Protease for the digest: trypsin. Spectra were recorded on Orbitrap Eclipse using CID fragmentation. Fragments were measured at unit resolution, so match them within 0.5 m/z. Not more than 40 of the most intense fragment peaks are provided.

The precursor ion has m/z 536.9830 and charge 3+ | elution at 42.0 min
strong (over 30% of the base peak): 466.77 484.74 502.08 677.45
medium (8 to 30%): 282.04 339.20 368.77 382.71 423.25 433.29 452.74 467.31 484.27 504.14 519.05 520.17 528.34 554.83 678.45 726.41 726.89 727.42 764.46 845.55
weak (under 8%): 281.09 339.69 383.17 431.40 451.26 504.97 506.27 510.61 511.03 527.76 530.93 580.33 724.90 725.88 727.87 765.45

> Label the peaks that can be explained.
466.77 (b6++) | 677.45 (y3) | 382.71 (b4++) | 339.20 (y3++) | 764.46 (b4) | 845.55 (y5) | 433.29 (b1) | 423.25 (y5++) | 678.45 (y3 13C) | 451.26 (y1) | 431.40 (b5++) | 765.45 (b4 13C) | 506.27 (b7-H2O++)

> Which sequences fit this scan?
(tmtpro)-QPPHPAPEK(tmtpro) (very strong, 99%)

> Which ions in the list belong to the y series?
y1, y3 and y5.

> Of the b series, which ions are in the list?
b1, b4, b5 and b6.